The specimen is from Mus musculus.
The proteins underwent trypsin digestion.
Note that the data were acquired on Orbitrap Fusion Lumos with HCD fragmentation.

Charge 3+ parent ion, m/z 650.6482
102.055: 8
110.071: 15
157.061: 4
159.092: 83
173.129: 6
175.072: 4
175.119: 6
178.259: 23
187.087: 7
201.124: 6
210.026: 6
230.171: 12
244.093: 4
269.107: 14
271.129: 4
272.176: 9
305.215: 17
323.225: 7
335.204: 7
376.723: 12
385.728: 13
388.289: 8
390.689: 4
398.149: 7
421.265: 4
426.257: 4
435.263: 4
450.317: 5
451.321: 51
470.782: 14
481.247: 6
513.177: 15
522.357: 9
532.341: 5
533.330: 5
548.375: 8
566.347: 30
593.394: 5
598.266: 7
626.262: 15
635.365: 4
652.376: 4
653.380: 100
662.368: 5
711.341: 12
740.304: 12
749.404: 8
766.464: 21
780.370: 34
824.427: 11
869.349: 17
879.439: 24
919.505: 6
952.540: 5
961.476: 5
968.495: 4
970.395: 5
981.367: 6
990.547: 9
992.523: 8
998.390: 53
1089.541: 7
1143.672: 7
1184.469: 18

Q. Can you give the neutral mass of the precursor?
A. 1948.923 Da, found by subtracting 1.00728 from the m/z and multiplying the difference by 3.

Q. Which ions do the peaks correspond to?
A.
653.380: y3
159.092: imm. W
998.390: b8
451.321: y1
566.347: y2
766.464: y4
1184.469: b9
305.215: whole tag
869.349: b7
110.071: imm. H
513.177: b4
626.262: b5
269.107: b2
740.304: b6
102.055: imm. E
398.149: b3
598.266: a5
201.124: internal IS
981.367: b8-NH3
173.129: internal IS-CO
970.395: a8
952.540: y5
244.093: internal NE
635.365: y3-H2O

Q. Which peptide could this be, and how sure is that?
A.
1. MHEDINEEWISDK(tmtpro) (firm)